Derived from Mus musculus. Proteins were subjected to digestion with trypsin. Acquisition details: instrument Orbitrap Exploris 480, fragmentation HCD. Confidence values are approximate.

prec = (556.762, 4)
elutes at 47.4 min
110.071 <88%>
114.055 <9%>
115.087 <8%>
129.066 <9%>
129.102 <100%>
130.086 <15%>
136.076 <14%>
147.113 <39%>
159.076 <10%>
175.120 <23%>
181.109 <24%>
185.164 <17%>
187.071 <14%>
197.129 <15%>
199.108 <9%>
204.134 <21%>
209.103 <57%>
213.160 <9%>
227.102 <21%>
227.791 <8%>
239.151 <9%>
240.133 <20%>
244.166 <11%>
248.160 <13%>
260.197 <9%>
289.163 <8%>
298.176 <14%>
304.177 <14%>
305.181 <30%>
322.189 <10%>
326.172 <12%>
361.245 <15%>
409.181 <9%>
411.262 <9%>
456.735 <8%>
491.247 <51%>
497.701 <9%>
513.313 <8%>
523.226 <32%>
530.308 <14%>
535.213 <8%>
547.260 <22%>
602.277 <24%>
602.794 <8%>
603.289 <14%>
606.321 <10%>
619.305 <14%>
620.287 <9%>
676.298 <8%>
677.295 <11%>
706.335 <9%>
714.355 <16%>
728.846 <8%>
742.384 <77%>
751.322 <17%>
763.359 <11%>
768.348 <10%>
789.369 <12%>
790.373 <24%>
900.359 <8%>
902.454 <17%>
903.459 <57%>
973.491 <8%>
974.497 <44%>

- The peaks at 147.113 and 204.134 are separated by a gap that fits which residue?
  The step is 57.021; glycine (G) has residue mass 57.021 and matches it.

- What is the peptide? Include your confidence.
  {"AAEHNPMKPEVAGEGSQGETGK": "confident, 99%"}

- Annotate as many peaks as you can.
  129.102: y_1-H2O+; 110.071: immonium H; 209.103: y_4-NH3++; 491.247: y_5+; 147.113: y_1+; 523.226: b_5+; 305.181: y_3+; 602.277: b_6-H2O+; 204.134: y_2+; 751.322: b_7+; 130.086: y_1-NH3+; 619.305: y_6+; 326.172: int(PEV); 763.359: y_8+; 409.181: b_4+; 706.335: y_7+; 620.287: b_6+; 115.087: a_2+; 728.846: y_15-NH3++; 602.794: b_11++

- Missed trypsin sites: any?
  Count: 0.

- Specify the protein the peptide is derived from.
  Speckle targeted PIP5K1A-regulated poly(A) polymerase (Tut1, Q8R3F9), residues 729 to 750.

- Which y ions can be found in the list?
  y1, y2, y3, y5, y6, y7 and y8.

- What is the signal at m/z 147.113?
  The ion y_1+ accounts for m/z 147.113: the last residue (K), charge 1+.